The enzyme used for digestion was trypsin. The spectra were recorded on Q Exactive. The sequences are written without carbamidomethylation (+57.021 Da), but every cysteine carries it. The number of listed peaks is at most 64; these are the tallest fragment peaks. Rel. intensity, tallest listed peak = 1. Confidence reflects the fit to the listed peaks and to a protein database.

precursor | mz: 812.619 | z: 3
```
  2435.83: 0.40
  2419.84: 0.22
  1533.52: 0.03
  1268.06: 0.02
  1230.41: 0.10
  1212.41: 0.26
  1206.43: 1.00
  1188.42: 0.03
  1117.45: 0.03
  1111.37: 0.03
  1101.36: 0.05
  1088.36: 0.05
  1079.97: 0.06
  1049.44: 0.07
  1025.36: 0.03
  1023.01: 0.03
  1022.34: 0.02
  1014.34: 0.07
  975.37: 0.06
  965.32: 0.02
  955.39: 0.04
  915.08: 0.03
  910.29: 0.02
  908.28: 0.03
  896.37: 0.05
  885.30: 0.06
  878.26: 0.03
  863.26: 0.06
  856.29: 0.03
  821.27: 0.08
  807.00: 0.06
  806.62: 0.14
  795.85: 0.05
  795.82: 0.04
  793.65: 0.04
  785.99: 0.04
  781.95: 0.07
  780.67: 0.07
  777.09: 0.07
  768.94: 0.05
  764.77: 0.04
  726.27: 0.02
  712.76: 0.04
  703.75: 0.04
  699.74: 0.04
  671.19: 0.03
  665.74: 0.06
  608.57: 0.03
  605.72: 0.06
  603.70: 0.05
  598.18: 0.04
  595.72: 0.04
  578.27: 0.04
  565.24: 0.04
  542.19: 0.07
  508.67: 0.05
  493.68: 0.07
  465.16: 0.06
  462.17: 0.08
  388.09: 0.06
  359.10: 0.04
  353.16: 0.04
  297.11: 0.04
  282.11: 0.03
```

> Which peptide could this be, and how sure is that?
HQSPDCCESEPSGGSGCCHSSGG
Probability: 99%
Competing matches: none

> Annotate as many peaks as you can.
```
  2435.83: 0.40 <parent>
  2419.84: 0.22 <?>
  1533.52: 0.03 <y16-H2O>
  1268.06: 0.02 <?>
  1230.41: 0.10 <b10>
  1212.41: 0.26 <b10-H2O>
  1206.43: 1.00 <y13>
  1188.42: 0.03 <y13-H2O>
  1117.45: 0.03 <?>
  1111.37: 0.03 <?>
  1101.36: 0.05 <b9>
  1088.36: 0.05 <?>
  1079.97: 0.06 <?>
  1049.44: 0.07 <?>
  1025.36: 0.03 <?>
  1023.01: 0.03 <?>
  1022.34: 0.02 <y11>
  1014.34: 0.07 <b8>
  975.37: 0.06 <?>
  965.32: 0.02 <y10>
  955.39: 0.04 <?>
  915.08: 0.03 <?>
  910.29: 0.02 <?>
  908.28: 0.03 <y9>
  896.37: 0.05 <?>
  885.30: 0.06 <b7>
  878.26: 0.03 <?>
  863.26: 0.06 <?>
  856.29: 0.03 <y17++>
  821.27: 0.08 <y8>
  807.00: 0.06 <?>
  806.62: 0.14 <parent-H2O+++>
  795.85: 0.05 <?>
  795.82: 0.04 <?>
  793.65: 0.04 <?>
  785.99: 0.04 <?>
  781.95: 0.07 <?>
  780.67: 0.07 <?>
  777.09: 0.07 <?>
  768.94: 0.05 <?>
  764.77: 0.04 <b14++>
  726.27: 0.02 <?>
  712.76: 0.04 <?>
  703.75: 0.04 <?>
  699.74: 0.04 <?>
  671.19: 0.03 <?>
  665.74: 0.06 <?>
  608.57: 0.03 <?>
  605.72: 0.06 <?>
  603.70: 0.05 <?>
  598.18: 0.04 <?>
  595.72: 0.04 <?>
  578.27: 0.04 <?>
  565.24: 0.04 <b5>
  542.19: 0.07 <b9-H2O++>
  508.67: 0.05 <?>
  493.68: 0.07 <?>
  465.16: 0.06 <?>
  462.17: 0.08 <?>
  388.09: 0.06 <?>
  359.10: 0.04 <?>
  353.16: 0.04 <b3>
  297.11: 0.04 <?>
  282.11: 0.03 <?>
```